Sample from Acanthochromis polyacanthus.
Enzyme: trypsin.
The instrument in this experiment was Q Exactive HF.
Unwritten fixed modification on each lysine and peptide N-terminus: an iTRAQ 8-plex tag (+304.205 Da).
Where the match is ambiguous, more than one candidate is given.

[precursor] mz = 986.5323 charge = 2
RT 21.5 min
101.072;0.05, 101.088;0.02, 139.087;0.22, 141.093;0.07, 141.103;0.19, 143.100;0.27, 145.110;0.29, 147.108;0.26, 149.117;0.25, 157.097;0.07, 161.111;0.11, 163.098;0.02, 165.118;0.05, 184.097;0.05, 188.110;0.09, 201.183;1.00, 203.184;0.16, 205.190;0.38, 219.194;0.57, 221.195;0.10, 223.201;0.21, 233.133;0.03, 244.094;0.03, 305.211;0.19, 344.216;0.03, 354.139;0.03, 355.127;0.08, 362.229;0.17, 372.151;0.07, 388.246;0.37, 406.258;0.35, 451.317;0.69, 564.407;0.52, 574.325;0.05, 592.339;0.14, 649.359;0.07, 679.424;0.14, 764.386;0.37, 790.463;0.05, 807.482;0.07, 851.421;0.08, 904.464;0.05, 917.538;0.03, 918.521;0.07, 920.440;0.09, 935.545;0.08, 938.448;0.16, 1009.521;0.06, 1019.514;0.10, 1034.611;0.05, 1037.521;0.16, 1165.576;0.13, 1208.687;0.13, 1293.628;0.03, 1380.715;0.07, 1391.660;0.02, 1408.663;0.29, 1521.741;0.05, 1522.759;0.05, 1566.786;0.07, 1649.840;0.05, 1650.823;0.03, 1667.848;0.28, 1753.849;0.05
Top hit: TWGDSSVQQDIK [high]
Modifications: only the fixed ones; Elemental formula: C72[13C]14H138N22[15N]2O28; Calculated mass: 1971.0523 Da; Order not shown by the fragments: none
Explained peaks: 451.32: y1 | 564.41: y2 | 764.39: b4 | 406.26: b1 | 1408.66: b10 | 305.21: tag ion | 1037.52: b7 | 938.45: b6 | 592.34: b2 | 679.42: y3 | 1165.58: b8 | 1208.69: y8 | 1019.51: b7-H2O | 920.44: b6-H2O | 851.42: b5 | 935.55: y5 | 1380.72: y10 | 807.48: y4 | 372.15: internal QQD | 649.36: b3 | 1566.79: y11 | 918.52: y5-NH3 | 1009.52: a7 | 574.33: b2-H2O | 1521.74: b11 | 101.07: immonium Q | 790.46: y4-NH3 | 1034.61: y6 | 244.09: internal QD | 1293.63: b9 | 917.54: y5-H2O